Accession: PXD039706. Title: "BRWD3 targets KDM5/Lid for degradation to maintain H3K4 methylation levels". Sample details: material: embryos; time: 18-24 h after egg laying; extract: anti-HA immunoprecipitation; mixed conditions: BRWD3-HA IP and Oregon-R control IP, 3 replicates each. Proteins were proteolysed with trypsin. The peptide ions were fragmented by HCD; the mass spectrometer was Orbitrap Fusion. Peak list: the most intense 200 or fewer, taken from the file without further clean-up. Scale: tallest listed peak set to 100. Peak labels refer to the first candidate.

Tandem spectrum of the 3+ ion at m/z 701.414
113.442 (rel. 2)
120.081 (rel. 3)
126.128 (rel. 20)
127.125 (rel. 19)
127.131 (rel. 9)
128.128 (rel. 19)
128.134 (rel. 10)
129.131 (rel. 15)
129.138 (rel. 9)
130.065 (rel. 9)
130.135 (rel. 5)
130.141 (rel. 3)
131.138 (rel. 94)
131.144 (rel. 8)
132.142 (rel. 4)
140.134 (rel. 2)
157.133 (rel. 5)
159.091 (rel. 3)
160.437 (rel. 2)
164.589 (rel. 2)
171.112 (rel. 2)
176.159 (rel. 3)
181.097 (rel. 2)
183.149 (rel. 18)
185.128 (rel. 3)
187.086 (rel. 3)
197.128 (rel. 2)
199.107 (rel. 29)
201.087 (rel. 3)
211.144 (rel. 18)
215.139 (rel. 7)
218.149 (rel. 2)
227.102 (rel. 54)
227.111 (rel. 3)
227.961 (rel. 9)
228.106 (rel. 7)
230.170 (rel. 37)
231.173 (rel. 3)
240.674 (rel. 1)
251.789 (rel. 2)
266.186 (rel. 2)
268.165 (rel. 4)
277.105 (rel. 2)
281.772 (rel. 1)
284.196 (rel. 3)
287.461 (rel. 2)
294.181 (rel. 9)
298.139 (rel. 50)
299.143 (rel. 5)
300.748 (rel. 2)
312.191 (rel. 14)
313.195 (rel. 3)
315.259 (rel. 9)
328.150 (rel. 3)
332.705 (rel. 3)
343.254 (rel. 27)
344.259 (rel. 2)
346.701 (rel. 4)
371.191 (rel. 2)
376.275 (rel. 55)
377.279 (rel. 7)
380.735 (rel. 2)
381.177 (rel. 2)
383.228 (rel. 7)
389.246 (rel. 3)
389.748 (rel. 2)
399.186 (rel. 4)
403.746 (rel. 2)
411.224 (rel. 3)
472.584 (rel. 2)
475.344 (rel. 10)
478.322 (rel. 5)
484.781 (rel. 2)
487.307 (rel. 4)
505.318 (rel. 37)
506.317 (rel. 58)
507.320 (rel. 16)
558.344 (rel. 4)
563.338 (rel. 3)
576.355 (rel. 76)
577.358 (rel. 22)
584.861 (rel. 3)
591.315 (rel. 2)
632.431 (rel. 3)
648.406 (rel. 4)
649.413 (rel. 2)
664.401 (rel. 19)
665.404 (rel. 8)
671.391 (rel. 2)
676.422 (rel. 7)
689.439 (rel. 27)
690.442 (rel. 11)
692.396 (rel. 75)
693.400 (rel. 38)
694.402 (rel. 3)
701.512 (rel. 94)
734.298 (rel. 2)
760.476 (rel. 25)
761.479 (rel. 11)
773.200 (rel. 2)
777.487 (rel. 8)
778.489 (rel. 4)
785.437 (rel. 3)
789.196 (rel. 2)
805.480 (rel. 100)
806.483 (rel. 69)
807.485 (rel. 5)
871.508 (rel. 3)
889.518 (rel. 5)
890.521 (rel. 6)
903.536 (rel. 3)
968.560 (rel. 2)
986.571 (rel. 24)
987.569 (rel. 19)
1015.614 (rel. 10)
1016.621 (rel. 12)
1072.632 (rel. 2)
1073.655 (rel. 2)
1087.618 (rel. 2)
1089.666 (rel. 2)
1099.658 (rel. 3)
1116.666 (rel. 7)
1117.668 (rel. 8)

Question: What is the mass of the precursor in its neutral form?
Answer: It is 2101.220 Da, since (m/z − 1.00728) × 3 gives that value.

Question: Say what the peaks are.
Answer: 376.275 y1 +K(+229.16); 505.318 y2 +E; 576.355 y3 +A; 689.439 y4 +I; 760.476 y5 +A; 889.518 y6 +E; 986.571 y7 +P; 1087.618 y8 +T; 343.254 b1 +(+229.16)-I; 506.317 b2 +Y; 692.396 b3 +W; 805.480 b4 +L; 1015.614 b6 +PL; 1116.666 b7 +T; 487.307 y2-H2O; 558.344 y3-H2O; 871.508 y6-H2O; 968.560 y7-H2O; 484.781 y7-H2O^2; 315.259 a1; 478.322 a2; 664.401 a3; 777.487 a4; 157.133 internal AI-CO; 171.112 internal TP-CO; 181.097 internal TP-H2O; 183.149 internal LP-CO; 185.128 internal AI; 197.128 internal LT-H2O; 199.107 internal TP; 201.087 internal EA; 211.144 internal LP; 215.139 internal LT; 227.102 internal PE; 294.181 internal PLT-H2O; 298.139 internal PEA; 312.191 internal PLT; 328.150 internal TPE; 399.186 internal TPEA; 411.224 internal PEAI; 159.091 imm W; 230.170 intact tag; 126.128 reporter; 127.125 reporter; 127.131 reporter; 128.128 reporter; 128.134 reporter; 129.131 reporter; 129.138 reporter; 130.135 reporter; 130.141 reporter; 131.138 reporter; 131.144 reporter; 132.142 reporter+i; 228.106 internal PE+i; 231.173 intact tag+i; 299.143 internal PEA+i; 313.195 internal PLT+i; 344.259 b1+i; 377.279 y1+i; 507.320 b2+i; 577.358 y3+i; 665.404 a3+i; 690.442 y4+i; 693.400 b3+i; 694.402 b3+2i; 761.479 y5+i; 778.489 a4+i; 806.483 b4+i; 807.485 b4+2i; 987.569 y7+i; 1016.621 b6+i; 1117.668 b7+i

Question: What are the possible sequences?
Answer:
1. (+229.16)-IYWLPLTPEAIAEK(+229.16): 99%

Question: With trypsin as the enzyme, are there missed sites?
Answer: None present.